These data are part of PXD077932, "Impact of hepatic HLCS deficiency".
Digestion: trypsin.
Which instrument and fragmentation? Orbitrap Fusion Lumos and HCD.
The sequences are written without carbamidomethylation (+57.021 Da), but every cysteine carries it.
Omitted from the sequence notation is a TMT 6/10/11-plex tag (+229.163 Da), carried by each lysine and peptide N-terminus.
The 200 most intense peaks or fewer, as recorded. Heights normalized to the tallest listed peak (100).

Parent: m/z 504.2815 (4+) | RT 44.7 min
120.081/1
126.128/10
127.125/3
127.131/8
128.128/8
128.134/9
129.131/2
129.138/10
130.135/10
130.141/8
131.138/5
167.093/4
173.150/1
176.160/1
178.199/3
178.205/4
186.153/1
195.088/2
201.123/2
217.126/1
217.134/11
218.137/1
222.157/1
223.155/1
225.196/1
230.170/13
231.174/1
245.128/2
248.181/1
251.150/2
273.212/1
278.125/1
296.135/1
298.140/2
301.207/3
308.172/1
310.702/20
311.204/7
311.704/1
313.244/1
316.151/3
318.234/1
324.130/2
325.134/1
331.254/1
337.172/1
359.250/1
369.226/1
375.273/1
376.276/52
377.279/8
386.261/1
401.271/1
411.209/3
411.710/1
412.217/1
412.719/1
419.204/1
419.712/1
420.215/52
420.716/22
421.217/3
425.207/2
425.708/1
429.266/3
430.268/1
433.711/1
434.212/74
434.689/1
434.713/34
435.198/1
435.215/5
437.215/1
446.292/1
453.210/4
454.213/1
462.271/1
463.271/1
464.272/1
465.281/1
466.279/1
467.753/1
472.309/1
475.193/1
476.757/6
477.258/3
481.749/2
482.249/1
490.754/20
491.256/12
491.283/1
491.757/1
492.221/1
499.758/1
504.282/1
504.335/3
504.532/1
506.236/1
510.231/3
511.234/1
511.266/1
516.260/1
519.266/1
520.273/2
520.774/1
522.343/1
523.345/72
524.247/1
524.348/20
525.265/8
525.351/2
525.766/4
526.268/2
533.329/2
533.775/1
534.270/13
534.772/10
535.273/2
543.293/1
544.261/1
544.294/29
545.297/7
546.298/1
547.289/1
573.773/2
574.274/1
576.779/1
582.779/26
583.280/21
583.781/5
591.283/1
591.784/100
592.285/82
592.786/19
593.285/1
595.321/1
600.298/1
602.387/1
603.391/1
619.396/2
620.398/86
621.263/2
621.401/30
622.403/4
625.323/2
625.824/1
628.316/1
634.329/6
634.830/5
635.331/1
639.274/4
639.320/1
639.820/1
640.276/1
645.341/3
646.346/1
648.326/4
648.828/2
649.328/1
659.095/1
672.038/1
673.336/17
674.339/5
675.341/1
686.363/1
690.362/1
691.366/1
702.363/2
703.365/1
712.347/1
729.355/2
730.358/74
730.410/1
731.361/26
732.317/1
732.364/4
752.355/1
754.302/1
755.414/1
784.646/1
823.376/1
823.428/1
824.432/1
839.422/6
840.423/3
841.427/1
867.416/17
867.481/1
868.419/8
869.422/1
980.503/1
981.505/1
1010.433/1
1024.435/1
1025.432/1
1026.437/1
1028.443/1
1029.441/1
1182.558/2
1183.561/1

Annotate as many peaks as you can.
376.276 y1 +K | 523.345 y2 +F | 620.398 y3 +P | 310.702 y3++ | 301.207 b1 +A | 429.266 b2 +Q | 544.294 b3 +D | 673.336 b4 +E | 730.358 b5 +G | 867.416 b6 +H | 434.212 b6++ | 980.503 b7 +L | 490.754 b7++ | 534.270 b8++ +S | 1182.558 b9 +D | 591.784 b9++ | 648.326 b10++ +I | 359.250 y1-NH3 | 602.387 y3-H2O | 712.347 b5-H2O | 425.207 b6-H2O++ | 481.749 b7-H2O++ | 525.265 b8-H2O++ | 582.779 b9-H2O++ | 639.320 b10-H2O++ | 273.212 a1 | 401.271 a2 | 645.341 a4 | 702.363 a5 | 839.422 a6 | 504.282 precursor++++ | 672.038 precursor+++ | 167.093 int(GH-CO) | 195.088 int(GH) | 201.123 int(LS) | 217.134 int(PF-CO) | 223.155 int(HL-CO) | 245.128 int(PF) | 251.150 int(HL) | 298.140 int(LSD-H2O) | 308.172 int(GHL) | 316.151 int(LSD) | 324.130 int(EGH) | 437.215 int(EGHL) | 453.210 int(HLSD) | 120.081 immonium F | 230.170 tag ion | 126.128 reporter ion | 127.125 reporter ion | 127.131 reporter ion | 128.128 reporter ion | 128.134 reporter ion | 129.131 reporter ion | 129.138 reporter ion | 130.135 reporter ion | 130.141 reporter ion | 131.138 reporter ion | 218.137 int(PF-CO) 13C | 231.174 tag ion 13C | 311.204 y3++ 13C | 311.704 y3++ 13C2 | 325.134 int(EGH) 13C | 377.279 y1 13C | 425.708 b6-H2O++ 13C | 430.268 b2 13C | 434.713 b6++ 13C | 435.215 b6++ 13C2 | 454.213 int(HLSD) 13C | 482.249 b7-H2O++ 13C | 491.256 b7++ 13C | 491.757 b7++ 13C2 | 504.532 precursor++++ 13C | 524.348 y2 13C | 525.351 y2 13C2 | 525.766 b8-H2O++ 13C | 526.268 b8-H2O++ 13C2 | 534.772 b8++ 13C | 535.273 b8++ 13C2 | 545.297 b3 13C | 546.298 b3 13C2 | 583.280 b9-H2O++ 13C | 583.781 b9-H2O++ 13C2 | 592.285 b9++ 13C | 592.786 b9++ 13C2 | 593.285 b9++ 13C3 | 603.391 y3-H2O 13C | 621.401 y3 13C | 622.403 y3 13C2 | 639.820 b10-H2O++ 13C | 646.346 a4 13C | 648.828 b10++ 13C | 649.328 b10++ 13C2 | 674.339 b4 13C | 675.341 b4 13C2 | 703.365 a5 13C | 731.361 b5 13C | 732.364 b5 13C2 | 840.423 a6 13C | 841.427 a6 13C2 | 868.419 b6 13C | 869.422 b6 13C2 | 981.505 b7 13C | 1183.561 b9 13C

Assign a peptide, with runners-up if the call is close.
1) AQDEGHLSDIVPFK (almost certain)

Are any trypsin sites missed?
None present.

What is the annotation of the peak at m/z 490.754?
The ion b7++ gives the peak at m/z 490.754; it corresponds to the first 7 residues (AQDEGHL), charge 2+.

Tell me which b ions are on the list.
b1, b2, b3, b4, b5, b6, b7, b8, b9 and b10.